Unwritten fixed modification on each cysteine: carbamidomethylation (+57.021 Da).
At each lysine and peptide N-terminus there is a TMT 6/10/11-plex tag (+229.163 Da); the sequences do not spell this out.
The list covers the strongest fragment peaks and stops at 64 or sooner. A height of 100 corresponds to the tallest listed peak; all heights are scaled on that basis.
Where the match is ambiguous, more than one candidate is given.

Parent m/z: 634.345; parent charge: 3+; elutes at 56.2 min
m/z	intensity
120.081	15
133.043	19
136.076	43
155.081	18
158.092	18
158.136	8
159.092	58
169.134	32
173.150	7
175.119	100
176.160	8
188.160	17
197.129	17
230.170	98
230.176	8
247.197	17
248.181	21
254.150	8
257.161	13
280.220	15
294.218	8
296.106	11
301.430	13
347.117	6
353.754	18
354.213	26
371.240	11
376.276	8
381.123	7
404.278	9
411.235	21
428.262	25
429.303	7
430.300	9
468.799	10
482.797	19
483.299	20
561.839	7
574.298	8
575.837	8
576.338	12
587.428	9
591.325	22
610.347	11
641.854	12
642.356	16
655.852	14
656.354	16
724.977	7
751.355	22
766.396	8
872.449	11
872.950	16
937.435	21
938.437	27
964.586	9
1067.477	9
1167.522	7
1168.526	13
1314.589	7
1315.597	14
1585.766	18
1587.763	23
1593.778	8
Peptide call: KFTEWCYGPVR, probability 0.99
Elemental formula: C83[13C]8H135N19[15N]2O21S; Calculated mass: 1900.0071 Da; Protein match: Transient receptor potential cation channel subfamily V member 2 (Trpv2, Q9WTR1); Protein positions: 324-334; Taxon: Mus musculus; Order not fixed by the main ion series: T3-E4, P9-V10
Peak annotations:
| m/z | ion |
|---|---|
| 120.081 | imm F |
| 133.043 | imm C(cam) |
| 136.076 | imm Y |
| 155.081 | int(GP) |
| 158.092 | y1-NH3 |
| 159.092 | imm W |
| 169.134 | int(PV-CO) |
| 175.119 | y1 |
| 197.129 | int(PV) |
| 230.170 | intact tag |
| 254.150 | int(GPV) |
| 257.161 | y2-NH3 |
| 294.218 | b1^2+ |
| 347.117 | int(WC) |
| 354.213 | y3-NH3 |
| 371.240 | y3 |
| 381.123 | int(CYG) |
| 411.235 | y4-NH3 |
| 428.262 | y4 |
| 482.797 | b4^2+ |
| 483.299 | b4^2+ 13C |
| 574.298 | y5-NH3 |
| 575.837 | b5^2+ |
| 587.428 | b1 |
| 591.325 | y5 |
| 655.852 | b6^2+ |
| 656.354 | b6^2+ 13C |
| 751.355 | y6 |
| 937.435 | y7 |
| 964.586 | b4 |
| 1167.522 | y9 |
| 1314.589 | y10 |

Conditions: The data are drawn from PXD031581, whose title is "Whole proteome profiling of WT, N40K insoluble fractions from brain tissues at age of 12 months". The material is from Mus musculus. The sample: run type: fraction series; material: hippocampus; time: 12 months of age; extract: RIPA-insoluble fraction (8 M urea, 2% SDS); tmt mix: wild type and N40K transgenic; fraction: 32. The protease here was trypsin. Which instrument and fragmentation? Q Exactive HF and HCD.